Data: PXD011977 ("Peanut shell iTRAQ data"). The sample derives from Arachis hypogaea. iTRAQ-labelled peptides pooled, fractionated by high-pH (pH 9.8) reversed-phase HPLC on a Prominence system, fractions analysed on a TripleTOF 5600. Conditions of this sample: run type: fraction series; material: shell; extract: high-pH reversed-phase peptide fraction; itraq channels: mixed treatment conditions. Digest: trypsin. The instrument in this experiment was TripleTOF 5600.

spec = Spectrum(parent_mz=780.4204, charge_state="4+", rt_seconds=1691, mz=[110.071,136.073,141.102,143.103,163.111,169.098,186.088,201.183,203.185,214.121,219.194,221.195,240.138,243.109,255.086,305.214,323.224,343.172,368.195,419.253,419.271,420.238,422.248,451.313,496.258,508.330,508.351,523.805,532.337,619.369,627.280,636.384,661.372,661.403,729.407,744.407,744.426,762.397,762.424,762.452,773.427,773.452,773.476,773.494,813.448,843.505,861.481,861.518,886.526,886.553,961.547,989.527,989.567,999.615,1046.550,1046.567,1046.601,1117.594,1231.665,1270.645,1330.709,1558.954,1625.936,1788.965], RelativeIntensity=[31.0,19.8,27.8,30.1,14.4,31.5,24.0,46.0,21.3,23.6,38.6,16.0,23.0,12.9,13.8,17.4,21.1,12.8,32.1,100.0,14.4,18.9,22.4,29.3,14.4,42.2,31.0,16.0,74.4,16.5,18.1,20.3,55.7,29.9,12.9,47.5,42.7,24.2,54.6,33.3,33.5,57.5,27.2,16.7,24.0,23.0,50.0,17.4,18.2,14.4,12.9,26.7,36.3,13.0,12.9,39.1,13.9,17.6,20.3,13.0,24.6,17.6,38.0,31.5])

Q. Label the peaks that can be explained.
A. y1 +K[+304.2054] (451.31), y2 +G (508.33), y3 +Q (636.38), y4 +H (773.45), y5 +I (886.55), y6 +L (999.62), y8 3+ +QM (420.24), y10 2+ +AQ (729.41), y12 +PA (1625.94), y12 2+ (813.45), y13 +Y (1788.97), b1 +[+304.2054]-N (419.25), b2 +I (532.34), b3 +E (661.37), b4 +T (762.42), b5 +V (861.48), b6 +Q (989.57), b7 +G (1046.57), b8 +A (1117.59), b9 +N (1231.67), b10 +V (1330.71), y3-NH3 (619.37), b4-H2O (744.43), a6 (961.55), imm H (110.07), imm Y (136.07)

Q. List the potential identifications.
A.
1. [+304.2054]-NIETVQGANVYPAAQQMLIHQGK[+304.2054]: near certain, 99%

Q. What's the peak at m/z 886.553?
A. m/z 886.553 is labelled y5, which refers to the last 5 residues (IHQGK), charge 1+.